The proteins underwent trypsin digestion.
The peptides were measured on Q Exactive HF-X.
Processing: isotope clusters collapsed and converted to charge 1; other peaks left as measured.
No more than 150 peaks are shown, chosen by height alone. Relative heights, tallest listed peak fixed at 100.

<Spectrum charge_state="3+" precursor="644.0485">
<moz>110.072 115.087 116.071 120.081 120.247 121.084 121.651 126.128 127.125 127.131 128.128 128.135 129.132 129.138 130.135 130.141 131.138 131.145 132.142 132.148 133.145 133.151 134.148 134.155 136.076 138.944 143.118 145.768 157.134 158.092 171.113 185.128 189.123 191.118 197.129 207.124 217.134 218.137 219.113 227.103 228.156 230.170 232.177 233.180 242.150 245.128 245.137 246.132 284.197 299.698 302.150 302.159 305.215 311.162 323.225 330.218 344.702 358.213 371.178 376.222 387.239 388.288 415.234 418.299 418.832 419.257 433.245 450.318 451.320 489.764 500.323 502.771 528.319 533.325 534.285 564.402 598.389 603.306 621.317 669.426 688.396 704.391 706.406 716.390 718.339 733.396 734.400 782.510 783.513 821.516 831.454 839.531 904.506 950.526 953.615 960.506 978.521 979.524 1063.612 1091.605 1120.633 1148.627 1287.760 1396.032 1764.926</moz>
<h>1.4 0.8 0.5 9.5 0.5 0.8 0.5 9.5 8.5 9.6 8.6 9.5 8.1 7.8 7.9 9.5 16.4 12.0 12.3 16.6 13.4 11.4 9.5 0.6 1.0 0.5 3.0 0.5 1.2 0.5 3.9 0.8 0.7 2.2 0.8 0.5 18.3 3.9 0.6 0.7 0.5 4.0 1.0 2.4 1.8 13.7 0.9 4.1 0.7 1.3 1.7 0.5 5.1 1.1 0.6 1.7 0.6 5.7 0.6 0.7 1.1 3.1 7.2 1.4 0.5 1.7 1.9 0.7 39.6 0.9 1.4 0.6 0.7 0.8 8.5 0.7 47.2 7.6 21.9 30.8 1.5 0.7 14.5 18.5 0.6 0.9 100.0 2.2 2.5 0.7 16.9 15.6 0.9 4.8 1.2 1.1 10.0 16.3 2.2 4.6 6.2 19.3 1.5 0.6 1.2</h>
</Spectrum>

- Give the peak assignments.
  y1 +K[TMTpro]: 451.320
y2 +F: 598.389
y2²⁺: 299.698
y3 +A: 669.426
y4 +L: 782.510
y5 +G: 839.531
b1 +[TMTpro]-N: 419.257
b2 +D: 534.285
b3 +S: 621.317
b4 +L: 734.400
b5 +P: 831.454
b6 +F: 978.521
b7 +L: 1091.605
b8 +G: 1148.627
b3-H2O: 603.306
b4-H2O: 716.390
b6-H2O: 960.506
a4: 706.406
a6: 950.526
a7: 1063.612
a8: 1120.633
int(LG-CO): 143.118
int(LA-CO): 157.134
int(LG): 171.113
int(LA): 185.128
int(AF-CO): 191.118
int(PF-CO): 217.134
int(AF): 219.113
int(GLA): 242.150
int(PF): 245.128
int(LGL): 284.197
int(LPF): 358.213
int(PFLG): 415.234
int(PFLGL): 528.319
immonium F: 120.081
intact tag: 305.215
reporter ion: 126.128
reporter ion: 127.125
reporter ion: 127.131
reporter ion: 128.128
reporter ion: 128.135
reporter ion: 129.132
reporter ion: 129.138
reporter ion: 130.135
reporter ion: 130.141
reporter ion: 131.138
reporter ion: 131.145
reporter ion: 132.142
reporter ion: 132.148
reporter ion: 133.145
reporter ion: 133.151
reporter ion: 134.148
reporter ion: 134.155
immonium F isotope: 121.084
int(PF-CO) isotope: 218.137
int(PF) isotope: 246.132

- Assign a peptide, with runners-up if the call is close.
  {"[TMTpro]-NDSLPFLGLAFK[TMTpro]": "secure, 99%"}

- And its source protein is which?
  Elongation factor G, mitochondrial (GFM1, A0A9F2W9A9), residues 336 to 347.